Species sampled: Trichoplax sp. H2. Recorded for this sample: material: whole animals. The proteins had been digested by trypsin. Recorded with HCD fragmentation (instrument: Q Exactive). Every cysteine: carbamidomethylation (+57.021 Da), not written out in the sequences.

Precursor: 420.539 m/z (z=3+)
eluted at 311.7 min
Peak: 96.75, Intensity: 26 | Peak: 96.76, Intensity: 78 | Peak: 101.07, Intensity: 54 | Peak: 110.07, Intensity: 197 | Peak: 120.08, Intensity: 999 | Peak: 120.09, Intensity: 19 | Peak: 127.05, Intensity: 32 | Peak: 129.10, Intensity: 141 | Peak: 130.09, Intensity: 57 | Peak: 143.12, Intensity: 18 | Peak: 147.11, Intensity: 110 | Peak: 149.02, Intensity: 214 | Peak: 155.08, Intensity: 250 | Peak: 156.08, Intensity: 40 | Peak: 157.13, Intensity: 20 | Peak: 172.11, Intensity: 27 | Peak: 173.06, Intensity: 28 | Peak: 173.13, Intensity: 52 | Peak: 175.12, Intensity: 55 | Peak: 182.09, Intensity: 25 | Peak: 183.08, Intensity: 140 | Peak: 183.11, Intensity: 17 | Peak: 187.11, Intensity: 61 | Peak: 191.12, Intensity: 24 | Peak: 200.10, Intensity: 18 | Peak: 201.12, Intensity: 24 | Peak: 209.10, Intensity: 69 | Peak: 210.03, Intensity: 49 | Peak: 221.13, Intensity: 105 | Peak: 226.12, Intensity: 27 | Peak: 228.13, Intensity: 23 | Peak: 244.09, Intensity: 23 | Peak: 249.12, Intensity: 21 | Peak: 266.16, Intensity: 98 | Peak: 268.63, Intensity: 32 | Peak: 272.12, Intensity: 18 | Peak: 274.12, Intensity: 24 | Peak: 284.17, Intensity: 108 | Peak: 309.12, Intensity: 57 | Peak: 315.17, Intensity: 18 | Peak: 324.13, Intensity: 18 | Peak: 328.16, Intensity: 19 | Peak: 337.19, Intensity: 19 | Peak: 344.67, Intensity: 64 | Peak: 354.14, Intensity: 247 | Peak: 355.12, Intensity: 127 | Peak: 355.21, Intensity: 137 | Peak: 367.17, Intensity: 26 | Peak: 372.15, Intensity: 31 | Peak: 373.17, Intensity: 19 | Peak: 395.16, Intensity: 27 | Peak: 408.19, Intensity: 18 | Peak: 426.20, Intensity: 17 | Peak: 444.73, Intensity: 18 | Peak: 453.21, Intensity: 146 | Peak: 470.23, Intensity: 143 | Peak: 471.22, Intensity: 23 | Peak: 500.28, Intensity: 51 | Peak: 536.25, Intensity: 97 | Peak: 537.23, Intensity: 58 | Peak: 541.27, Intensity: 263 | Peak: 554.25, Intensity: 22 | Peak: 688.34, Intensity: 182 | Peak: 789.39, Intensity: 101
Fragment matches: 147.11 y1, 284.17 y2, 355.21 y3, 470.23 y4, 541.27 y5, 688.34 y6, 344.67 y6(2+), 789.39 y7, 444.73 y8(2+), 200.10 b2, 372.15 b4, 471.22 b5, 129.10 y1-H2O, 130.09 y1-NH3, 266.16 y2-H2O, 337.19 y3-H2O, 182.09 b2-H2O, 183.08 b2-NH3, 354.14 b4-H2O, 355.12 b4-NH3, 453.21 b5-H2O, 554.25 b6-H2O, 101.07 a1, 172.11 a2, 173.06 GD internal, 173.13 VT-CO internal, 183.11 VT-H2O internal, 201.12 VT internal, 209.10 AH internal, 221.13 TF-CO internal, 244.09 AGD internal, 249.12 TF internal, 272.12 GDV internal, 324.13 DAH internal, 373.17 GDVT internal, 110.07 immonium H, 120.08 immonium F
Proposed peptide: QAGDVTFADAHK (confidence 0.99)
Intensity explained: 74%; Cleavages seen: 9 of 11; Protein: RRM domain-containing protein (TRIADDRAFT_23659, B3RTL0)